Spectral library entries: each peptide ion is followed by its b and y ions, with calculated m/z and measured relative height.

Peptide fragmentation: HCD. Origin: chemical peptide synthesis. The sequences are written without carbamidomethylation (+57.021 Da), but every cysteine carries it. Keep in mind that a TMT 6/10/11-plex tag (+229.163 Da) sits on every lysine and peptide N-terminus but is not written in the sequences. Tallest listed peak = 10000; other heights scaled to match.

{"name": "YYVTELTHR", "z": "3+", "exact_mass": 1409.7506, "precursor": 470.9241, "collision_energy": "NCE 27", "peakList": [[413.226,5000,"y3"],[526.310,5000,"y4"],[556.297,7500,"b2"],[655.352,10000,"y5"],[756.400,5000,"y6"],[885.456,2500,"b5"]]}

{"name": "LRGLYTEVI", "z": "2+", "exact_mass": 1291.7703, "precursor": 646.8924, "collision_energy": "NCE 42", "peakList": [[132.102,2500,"y1"],[231.170,2000,"y2"],[335.234,900,"b4++"],[343.254,900,"b1"],[416.766,1899,"b5++"],[467.290,3601,"b6++"],[499.355,800,"b2"],[531.811,10000,"b7++"],[556.377,300,"b3"],[581.345,700,"b8++"],[669.461,700,"b4"],[832.524,800,"b5"],[933.572,1100,"b6"],[950.531,200,"y8"],[1062.615,3201,"b7"]]}

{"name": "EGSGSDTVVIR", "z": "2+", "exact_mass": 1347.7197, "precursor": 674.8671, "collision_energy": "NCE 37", "peakList": [[175.119,6802,"y1"],[288.203,1000,"y2"],[359.213,2500,"b1"],[387.271,700,"y3"],[416.234,800,"b2"],[486.340,700,"y4"],[503.266,1000,"b3"],[560.288,800,"b4"],[587.388,10000,"y5"],[647.320,1100,"b5"],[702.414,400,"y6"],[762.347,10000,"b6"],[789.446,300,"y7"],[846.468,900,"y8"],[863.394,7402,"b7"],[933.500,900,"y9"],[962.463,6201,"b8"],[990.521,4600,"y10"],[1061.531,3401,"b9"],[1174.615,1700,"b10"]]}

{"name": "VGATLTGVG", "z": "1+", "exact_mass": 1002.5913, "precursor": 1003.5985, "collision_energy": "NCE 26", "peakList": [[329.239,2200,"b1"],[333.177,100,"y4"],[386.260,800,"b2"],[457.297,2400,"b3"],[558.345,4299,"b4"],[671.429,6201,"b5"],[675.367,200,"y8"],[772.477,6401,"b6"],[829.498,5000,"b7"],[928.567,10000,"b8"]]}

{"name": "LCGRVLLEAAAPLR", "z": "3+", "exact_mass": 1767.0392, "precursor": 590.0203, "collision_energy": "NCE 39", "peakList": [[175.119,10000,"y1"],[193.132,300,"y3++"],[288.203,200,"y2"],[343.254,1400,"b1"],[358.707,3999,"b4++"],[385.256,1899,"y3"],[408.242,600,"b5++"],[456.293,1500,"y4"],[464.784,1100,"b6++"],[503.285,1200,"b2"],[521.326,900,"b7++"],[527.330,2600,"y5"],[560.306,600,"b3"],[585.847,5698,"b8++"],[598.367,6001,"y6"],[604.877,200,"y11++"],[621.366,6201,"b9++"],[633.388,700,"y12++"],[656.884,9399,"b10++"],[692.403,10000,"b11++"],[713.403,1600,"y13++"],[727.410,4099,"y7"],[740.929,1000,"b12++"],[797.471,1700,"b13++"],[840.494,2500,"y8"],[953.578,1200,"y9"],[1052.646,900,"y10"],[1312.761,100,"b10"],[1383.798,300,"b11"]]}